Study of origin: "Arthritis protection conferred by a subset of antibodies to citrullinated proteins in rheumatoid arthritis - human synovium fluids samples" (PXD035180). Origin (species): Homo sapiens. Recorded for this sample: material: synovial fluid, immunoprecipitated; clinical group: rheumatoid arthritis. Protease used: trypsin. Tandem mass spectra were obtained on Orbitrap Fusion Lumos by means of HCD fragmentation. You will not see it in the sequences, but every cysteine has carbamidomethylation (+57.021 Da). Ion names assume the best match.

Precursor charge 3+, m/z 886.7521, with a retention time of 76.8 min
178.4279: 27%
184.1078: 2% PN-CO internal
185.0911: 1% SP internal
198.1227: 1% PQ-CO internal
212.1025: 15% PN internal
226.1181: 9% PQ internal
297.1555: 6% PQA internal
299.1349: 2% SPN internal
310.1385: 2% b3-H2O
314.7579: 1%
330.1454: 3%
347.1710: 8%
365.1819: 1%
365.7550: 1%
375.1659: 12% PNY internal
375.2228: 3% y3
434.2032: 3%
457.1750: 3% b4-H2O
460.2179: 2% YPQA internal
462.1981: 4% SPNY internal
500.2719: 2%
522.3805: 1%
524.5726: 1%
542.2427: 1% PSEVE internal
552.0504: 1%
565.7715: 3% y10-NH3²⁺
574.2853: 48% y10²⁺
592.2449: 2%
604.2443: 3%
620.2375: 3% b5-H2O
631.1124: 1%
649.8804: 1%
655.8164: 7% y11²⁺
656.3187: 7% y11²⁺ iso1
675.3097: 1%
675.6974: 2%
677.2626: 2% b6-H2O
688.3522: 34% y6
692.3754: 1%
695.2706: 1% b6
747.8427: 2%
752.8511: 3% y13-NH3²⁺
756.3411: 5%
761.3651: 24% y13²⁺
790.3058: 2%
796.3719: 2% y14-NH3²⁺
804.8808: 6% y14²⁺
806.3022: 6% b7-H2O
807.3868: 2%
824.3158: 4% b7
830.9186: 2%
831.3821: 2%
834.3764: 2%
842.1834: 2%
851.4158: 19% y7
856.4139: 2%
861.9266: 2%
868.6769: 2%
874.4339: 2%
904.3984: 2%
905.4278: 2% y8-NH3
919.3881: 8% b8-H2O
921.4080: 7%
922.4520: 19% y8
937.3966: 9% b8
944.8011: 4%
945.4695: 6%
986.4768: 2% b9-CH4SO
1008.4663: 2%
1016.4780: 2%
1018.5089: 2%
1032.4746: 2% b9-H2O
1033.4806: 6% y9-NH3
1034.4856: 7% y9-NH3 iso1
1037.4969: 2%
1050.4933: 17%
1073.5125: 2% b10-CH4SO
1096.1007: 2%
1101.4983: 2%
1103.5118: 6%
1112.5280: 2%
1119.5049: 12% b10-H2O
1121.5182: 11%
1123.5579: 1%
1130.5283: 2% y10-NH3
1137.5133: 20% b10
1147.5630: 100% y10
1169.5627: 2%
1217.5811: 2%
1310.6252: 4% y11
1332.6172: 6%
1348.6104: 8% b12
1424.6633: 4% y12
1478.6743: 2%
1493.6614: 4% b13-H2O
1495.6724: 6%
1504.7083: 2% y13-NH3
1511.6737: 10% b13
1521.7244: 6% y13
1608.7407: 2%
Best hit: EPTM[+15.9949]YGEILSPNYPQAYPSEVEK
Probability correct: 0.99
Molecular formula: C119H176N26O41S
Monoisotopic mass: 2657.2207 Da
Mass error: +5.2 ppm
Matched intensity: 73%
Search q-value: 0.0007
Taxon: Homo sapiens
Observed mass: 2657.234 Da
Specificity: one end was not made by the enzyme
Residues whose order the peaks leave open: E1-G6, P14-Q15, P18-E20, V21-K23